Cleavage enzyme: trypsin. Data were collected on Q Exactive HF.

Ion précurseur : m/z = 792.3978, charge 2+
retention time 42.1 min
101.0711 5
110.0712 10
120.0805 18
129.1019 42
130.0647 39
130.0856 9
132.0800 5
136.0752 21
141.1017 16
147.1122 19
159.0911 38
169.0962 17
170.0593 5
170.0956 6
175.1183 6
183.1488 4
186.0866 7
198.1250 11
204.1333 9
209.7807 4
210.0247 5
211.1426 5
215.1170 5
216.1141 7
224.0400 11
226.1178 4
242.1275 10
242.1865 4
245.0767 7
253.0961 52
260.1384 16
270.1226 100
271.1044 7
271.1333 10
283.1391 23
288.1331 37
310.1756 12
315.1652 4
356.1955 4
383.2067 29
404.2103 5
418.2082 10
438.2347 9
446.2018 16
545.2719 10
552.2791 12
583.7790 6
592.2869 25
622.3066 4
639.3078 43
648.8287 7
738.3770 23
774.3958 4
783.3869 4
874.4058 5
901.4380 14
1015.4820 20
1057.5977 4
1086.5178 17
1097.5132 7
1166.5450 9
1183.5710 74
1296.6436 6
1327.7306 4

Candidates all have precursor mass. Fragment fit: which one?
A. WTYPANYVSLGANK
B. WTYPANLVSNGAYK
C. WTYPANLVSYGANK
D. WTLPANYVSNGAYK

D fits best.

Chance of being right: 99%
Fragment ions: 147.1122 is y1 | 310.1756 is y2 | 438.2347 is y4 | 552.2791 is y5 | 639.3078 is y6 | 738.3770 is y7 | 901.4380 is y8 | 1015.4820 is y9 | 1086.5178 is y10 | 1183.5710 is y11 | 592.2869 is y11(2+) | 1296.6436 is y12 | 648.8287 is y12(2+) | 288.1331 is b2 | 129.1019 is y1-H2O | 130.0856 is y1-NH3 | 1166.5450 is y11-NH3 | 583.7790 is y11-NH3(2+) | 270.1226 is b2-H2O | 383.2067 is b3-H2O | 260.1384 is a2 | 783.3869 is parent-H2O(2+) | 141.1017 is int. PA-CO | 169.0962 is int. PA | 183.1488 is int. LP-CO | 186.0866 is int. AN | 211.1426 is int. LP | 283.1391 is int. PAN | 446.2018 is int. PANY | 545.2719 is int. PANYV | 136.0752 is Y immonium | 159.0911 is W immonium